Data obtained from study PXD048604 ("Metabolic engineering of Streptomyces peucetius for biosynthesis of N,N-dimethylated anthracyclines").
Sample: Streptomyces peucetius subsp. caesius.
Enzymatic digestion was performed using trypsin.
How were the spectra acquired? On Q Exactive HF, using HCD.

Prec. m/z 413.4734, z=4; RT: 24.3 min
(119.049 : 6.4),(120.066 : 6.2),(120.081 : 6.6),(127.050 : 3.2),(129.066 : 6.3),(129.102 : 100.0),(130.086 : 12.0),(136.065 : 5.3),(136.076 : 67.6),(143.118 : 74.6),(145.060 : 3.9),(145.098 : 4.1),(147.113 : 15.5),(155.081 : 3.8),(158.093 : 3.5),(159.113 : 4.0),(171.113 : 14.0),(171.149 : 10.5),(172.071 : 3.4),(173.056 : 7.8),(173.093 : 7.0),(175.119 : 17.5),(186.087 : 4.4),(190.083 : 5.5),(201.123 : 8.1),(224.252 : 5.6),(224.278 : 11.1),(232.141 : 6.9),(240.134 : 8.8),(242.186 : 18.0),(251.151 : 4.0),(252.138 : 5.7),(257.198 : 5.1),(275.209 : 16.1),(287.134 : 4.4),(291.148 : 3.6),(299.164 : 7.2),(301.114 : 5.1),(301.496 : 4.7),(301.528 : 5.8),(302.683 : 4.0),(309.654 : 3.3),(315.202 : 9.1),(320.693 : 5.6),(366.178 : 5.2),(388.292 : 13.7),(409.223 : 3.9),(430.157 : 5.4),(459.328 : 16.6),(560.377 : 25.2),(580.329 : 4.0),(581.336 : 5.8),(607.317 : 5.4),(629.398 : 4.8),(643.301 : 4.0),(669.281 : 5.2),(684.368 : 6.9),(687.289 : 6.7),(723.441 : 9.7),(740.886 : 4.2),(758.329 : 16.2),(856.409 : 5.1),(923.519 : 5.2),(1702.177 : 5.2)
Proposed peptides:
- AVDGQEKEAYTALKK, 99%
Chemical formula: C72H119N19O25
Mass error: +1.2 ppm
Intensity explained: 64%
Cleavages seen: 8 of 14
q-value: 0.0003
Neutral mass: 1649.864 Da
Order taken from the database: A1-V2, D3-K7, E8-A9
Peak identities: 129.102 is y1-H2O | 130.086 is y1-NH3 | 136.076 is imm. Y | 143.118 is a2 | 145.060 is internal DG-CO | 145.098 is internal TA-CO | 147.113 is y1 | 155.081 is internal TA-H2O | 158.093 is internal GQ-CO | 171.113 is b2 | 173.056 is internal DG | 173.093 is internal TA | 186.087 is internal GQ | 242.186 is internal LK | 257.198 is y2-H2O | 275.209 is y2 | 301.114 is internal DGQ | 388.292 is y3 | 430.157 is internal DGQE | 459.328 is y4 | 560.377 is y5 | 723.441 is y6 | 740.886 is y13²⁺ | 923.519 is y8